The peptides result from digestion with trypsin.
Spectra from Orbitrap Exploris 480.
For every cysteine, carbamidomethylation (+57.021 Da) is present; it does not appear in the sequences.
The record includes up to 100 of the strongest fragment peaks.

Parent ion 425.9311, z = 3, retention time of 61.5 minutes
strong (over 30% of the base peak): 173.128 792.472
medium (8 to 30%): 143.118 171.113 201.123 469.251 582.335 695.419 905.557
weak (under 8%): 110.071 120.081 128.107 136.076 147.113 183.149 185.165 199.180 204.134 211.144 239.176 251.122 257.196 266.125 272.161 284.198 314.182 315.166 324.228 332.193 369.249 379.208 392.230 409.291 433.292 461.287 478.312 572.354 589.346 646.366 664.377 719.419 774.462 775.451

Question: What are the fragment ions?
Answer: [(792.472, "y7"), (173.128, "a2"), (582.335, "y5"), (171.113, "AV internal"), (201.123, "b2"), (469.251, "y4"), (695.419, "y6"), (143.118, "AV-CO internal"), (905.557, "y8"), (589.346, "PLLHQ internal"), (183.149, "IP-CO internal"), (461.287, "PLLH internal"), (211.144, "IP internal"), (332.193, "y3"), (775.451, "y7-NH3"), (266.125, "HQ internal"), (272.161, "b3"), (110.071, "Imm-H"), (315.166, "y3-NH3"), (324.228, "IPL internal"), (379.208, "LHQ internal"), (646.366, "PLLHQG internal"), (284.198, "LAV internal"), (314.182, "y3-H2O"), (147.113, "y1"), (204.134, "y2")]

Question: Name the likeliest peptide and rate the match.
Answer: SLAVIPLLHQGK
P(correct): 0.99

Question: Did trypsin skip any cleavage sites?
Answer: There are none.

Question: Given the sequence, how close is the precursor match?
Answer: With a calculated m/z of 425.9310, the error comes to +0.3 ppm.

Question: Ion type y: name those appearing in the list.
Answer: y1, y2, y3, y4, y5, y6, y7 and y8.